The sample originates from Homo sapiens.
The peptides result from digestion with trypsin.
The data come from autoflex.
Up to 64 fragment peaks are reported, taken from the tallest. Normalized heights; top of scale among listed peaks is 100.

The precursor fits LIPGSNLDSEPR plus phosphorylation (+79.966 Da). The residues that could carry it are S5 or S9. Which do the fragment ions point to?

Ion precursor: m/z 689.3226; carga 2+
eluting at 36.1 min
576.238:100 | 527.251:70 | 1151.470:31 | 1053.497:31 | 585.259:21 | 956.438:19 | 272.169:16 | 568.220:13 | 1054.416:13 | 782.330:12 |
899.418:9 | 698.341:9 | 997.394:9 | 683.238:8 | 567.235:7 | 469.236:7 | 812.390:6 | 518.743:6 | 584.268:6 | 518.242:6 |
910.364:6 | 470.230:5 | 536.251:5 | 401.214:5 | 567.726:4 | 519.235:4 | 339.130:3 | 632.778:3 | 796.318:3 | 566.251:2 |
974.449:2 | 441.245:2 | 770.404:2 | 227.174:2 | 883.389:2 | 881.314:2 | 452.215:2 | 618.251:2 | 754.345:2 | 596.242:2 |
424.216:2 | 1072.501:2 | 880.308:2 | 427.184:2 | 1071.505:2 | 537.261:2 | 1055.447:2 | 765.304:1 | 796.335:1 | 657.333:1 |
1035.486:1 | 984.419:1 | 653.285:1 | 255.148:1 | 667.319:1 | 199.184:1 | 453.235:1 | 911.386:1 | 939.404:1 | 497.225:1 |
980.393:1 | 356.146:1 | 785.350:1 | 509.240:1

Evidence: y5 at 683.238, y6 at 796.318 and y7 at 910.364. Fits S9. Does not fit S5. The modification lies on S9, hence LIPGSNLDS[Phospho]EPR.

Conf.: almost certain, 99%
What each peak is: b2 (227.17); y2-NH3 (255.15); y2 (272.17); y3 (401.21); int. PGSNL (469.24); y4-H3PO4 (470.23); y10-H3PO4^2+ (527.25); y10-H2O^2+ (567.24); y10-NH3^2+ (567.73); y10^2+ (576.24); int. PGSNLD (584.27); y5-H3PO4 (585.26); y11^2+ (632.78); y5 (683.24); y6-H3PO4 (698.34); y6 (796.32); y7-H3PO4 (812.39); y8-H3PO4 (899.42); y7 (910.36); y9-H3PO4 (956.44); y8 (997.39); y10-H3PO4 (1053.50); y9 (1054.42); y10 (1151.47)